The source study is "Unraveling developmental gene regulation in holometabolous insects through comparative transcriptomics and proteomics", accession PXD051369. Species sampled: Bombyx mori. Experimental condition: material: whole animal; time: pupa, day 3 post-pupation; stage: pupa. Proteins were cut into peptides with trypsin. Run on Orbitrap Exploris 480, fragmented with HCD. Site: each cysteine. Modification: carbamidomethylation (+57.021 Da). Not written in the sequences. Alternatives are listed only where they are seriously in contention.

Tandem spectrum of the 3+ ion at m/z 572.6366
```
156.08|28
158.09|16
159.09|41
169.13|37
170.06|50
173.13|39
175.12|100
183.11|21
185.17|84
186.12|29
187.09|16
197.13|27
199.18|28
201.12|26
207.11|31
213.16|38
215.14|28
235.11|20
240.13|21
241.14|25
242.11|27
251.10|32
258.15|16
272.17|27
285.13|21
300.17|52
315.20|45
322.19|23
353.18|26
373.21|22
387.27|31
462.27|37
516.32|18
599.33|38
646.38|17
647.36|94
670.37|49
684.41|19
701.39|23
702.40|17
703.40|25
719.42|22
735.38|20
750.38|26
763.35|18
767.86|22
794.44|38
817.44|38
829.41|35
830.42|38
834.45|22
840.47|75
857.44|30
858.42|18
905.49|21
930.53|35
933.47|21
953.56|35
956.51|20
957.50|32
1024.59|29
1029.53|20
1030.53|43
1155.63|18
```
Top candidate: KEMTAMALGLAHSLSR
Confidence in the match: 99%
Mods: none; Mass error: +1.2 ppm; Backbone bonds with an ion: 9 of 15; Protein: Nucleolar protein 58 (101742458, A0A8R2AP36); Position in protein: 134-149; Species: Bombyx mori
Peak labels: y1 175.12; y8 840.47; y5 2+ 300.17; y6 670.37; y5 599.33; y4 462.27; y9 953.56; y10 1024.59; int. LAH 322.19; b2-H2O 240.13; b7 763.35; b8-H2O 858.42; y11 1155.63; y1-NH3 158.09; b2 258.15